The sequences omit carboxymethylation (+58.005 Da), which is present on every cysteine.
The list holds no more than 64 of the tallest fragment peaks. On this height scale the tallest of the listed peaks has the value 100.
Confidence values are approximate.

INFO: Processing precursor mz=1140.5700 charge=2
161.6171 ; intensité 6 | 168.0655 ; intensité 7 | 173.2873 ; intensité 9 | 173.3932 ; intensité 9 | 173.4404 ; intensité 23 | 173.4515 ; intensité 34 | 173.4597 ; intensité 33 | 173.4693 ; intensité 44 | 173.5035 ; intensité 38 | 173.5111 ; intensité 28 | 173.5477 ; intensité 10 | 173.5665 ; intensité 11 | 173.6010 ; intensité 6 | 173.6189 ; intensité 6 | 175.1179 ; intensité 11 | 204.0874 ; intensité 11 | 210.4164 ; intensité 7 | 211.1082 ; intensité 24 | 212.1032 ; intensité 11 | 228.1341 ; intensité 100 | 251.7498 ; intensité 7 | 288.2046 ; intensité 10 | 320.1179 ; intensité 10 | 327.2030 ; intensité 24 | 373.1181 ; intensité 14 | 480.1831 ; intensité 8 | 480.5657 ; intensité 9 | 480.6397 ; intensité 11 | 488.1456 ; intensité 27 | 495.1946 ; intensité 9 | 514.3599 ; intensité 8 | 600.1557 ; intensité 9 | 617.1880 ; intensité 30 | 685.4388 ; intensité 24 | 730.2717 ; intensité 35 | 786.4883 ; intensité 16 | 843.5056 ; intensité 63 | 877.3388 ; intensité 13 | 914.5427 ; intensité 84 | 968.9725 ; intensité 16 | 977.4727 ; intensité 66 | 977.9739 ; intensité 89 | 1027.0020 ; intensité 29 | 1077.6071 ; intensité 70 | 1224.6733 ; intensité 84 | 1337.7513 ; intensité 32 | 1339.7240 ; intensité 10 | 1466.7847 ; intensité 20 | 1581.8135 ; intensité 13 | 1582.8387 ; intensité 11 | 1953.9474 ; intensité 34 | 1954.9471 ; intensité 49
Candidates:
1) VQVPNCDEIFYAGTGNLLLR (confidence 0.99)
Chemical formula: C101H158N26O32S
Matched intensity: 72%
Backbone bonds with an ion: 13 of 19
Precursor neutral mass: 2279.125 Da
What each peak is: y1 175.12, b2-NH3 211.11, internal PN 212.10, b2 228.13, y2 288.20, b3 327.20, internal PNC 373.12, internal PNCD 488.15, internal PNCDE 617.19, y6 685.44, internal PNCDEI 730.27, y7 786.49, y8 843.51, y9 914.54, y17-NH3^2 968.97, y17^2 977.47, y17^2 M+1 977.97, y18^2 1027.00, y10 1077.61, y11 1224.67, y12 1337.75, y13 1466.78, y14 1581.81, y17 1953.95, y17 M+1 1954.95

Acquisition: Material from Sus scrofa was analysed. Recorded for this sample: material: vocal fold; treatment: decellularized. Proteins were digested with trypsin. Instrument: Orbitrap Fusion.